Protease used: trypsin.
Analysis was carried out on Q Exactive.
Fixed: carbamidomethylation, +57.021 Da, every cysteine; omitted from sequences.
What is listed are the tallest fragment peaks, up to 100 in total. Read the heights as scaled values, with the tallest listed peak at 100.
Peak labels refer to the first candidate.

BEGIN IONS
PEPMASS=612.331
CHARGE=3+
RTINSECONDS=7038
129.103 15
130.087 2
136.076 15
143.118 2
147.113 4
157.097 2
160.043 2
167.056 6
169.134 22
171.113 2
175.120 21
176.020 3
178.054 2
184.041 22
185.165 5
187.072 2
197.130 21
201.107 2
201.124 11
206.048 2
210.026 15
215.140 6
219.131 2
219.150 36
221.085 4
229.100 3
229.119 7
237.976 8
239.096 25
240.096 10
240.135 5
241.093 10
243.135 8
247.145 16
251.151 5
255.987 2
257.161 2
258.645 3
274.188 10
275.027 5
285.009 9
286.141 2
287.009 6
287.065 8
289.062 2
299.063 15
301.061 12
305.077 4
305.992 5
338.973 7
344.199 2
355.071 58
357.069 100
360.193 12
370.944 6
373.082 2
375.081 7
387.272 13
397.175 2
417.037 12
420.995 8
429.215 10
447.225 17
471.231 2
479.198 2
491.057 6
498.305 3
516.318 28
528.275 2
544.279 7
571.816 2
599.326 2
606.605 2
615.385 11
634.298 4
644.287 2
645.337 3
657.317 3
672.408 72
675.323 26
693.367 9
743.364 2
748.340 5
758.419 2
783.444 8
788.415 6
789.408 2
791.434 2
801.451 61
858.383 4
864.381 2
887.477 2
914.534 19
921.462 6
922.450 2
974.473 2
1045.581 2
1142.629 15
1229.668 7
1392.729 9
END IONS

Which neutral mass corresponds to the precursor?
In daltons, 1833.971, from (m/z − 1.00728) × 3.

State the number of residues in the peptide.
It contains 16 residues.

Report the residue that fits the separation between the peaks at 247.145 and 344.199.
Taking the difference yields 97.054, in agreement with proline (P), residue mass 97.053.

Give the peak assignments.
  136.076 imm Y
  175.120 y1
  219.150 a2
  247.145 b2
  257.161 y2-NH3
  274.188 y2
  286.141 int. EGV
  344.199 b3
  360.193 int. PVY
  387.272 y3
  447.225 int. PVYS
  471.231 int. PMIE
  479.198 int. YSPM
  498.305 y4-H2O
  516.318 y4
  544.279 int. PVYSP
  571.816 y10++
  615.385 y5
  672.408 y6
  675.323 int. PVYSPM
  693.367 b6
  783.444 y7-H2O
  801.451 y7
  914.534 y8
  921.462 b8
  1045.581 y9
  1142.629 y10
  1229.668 y11
  1392.729 y12

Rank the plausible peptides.
VFPVYSPMIEGVEIVR (prob. 0.99)

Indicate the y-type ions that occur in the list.
y1, y2, y3, y4, y5, y6, y7, y8, y9, y10, y11 and y12.

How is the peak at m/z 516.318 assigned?
m/z 516.318 is assigned as y4, that is, the last 4 residues (EIVR), charge 1+.

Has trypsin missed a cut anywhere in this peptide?
No, none.